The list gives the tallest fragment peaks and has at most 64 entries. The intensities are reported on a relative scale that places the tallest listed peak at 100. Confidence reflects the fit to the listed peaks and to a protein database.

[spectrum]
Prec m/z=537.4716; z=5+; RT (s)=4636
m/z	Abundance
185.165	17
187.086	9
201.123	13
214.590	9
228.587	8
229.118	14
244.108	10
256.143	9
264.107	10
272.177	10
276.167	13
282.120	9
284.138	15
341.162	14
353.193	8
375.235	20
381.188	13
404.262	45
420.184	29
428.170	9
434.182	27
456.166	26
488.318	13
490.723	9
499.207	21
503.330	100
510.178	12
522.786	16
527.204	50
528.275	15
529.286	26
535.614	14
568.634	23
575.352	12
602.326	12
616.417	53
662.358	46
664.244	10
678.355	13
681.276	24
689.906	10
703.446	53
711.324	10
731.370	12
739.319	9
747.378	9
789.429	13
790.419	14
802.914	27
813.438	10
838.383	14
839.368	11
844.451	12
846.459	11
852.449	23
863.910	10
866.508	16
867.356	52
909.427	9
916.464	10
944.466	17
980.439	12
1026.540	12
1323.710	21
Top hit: C[+57.0215]GTHAPGWIVGSHPSLC[+57.0215]YSLVTRK
Estimated confidence: 0.99
Lower-ranked matches: none in contention
Modified residues: carbamidomethylation on C1 and carbamidomethylation on C17 | Formula: C118H183N35O33S2 | Intensity explained: 63% | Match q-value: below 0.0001 | Precursor neutral mass: 2682.322 Da | Residues whose order the peaks leave open: C1-H4, P6-G7, G11-H13, P14-L16, T22-K24
Fragment assignments:
- 404.262: y3 +TRK
- 503.330: y4 +V
- 616.417: y5 +L
- 703.446: y6 +S
- 866.508: y7 +Y
- 1026.540: y8 +C[+57.0215]
- 1323.710: y11 +PSL
- 662.358: y11^2
- 802.914: y14^2 +GSH
- 535.614: y14^3
- 852.449: y15^2 +V
- 568.634: y15^3
- 456.166: b4
- 228.587: b4^2
- 527.204: b5 +A
- 264.107: b5^2
- 681.276: b7 +PG
- 867.356: b8 +W
- 434.182: b8^2
- 980.439: b9 +I
- 490.723: b9^2
- 428.170: a4
- 499.207: a5
- 839.368: a8
- 201.123: internal-SL
- 244.108: internal-GW
- 282.120: internal-GSH
- 341.162: internal-PGW
- 381.188: internal-VGSH

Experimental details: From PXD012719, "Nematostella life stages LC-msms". This one is from Nematostella vectensis. The digest was prepared with trypsin. The spectra come from Q Exactive, and fragmentation was by HCD.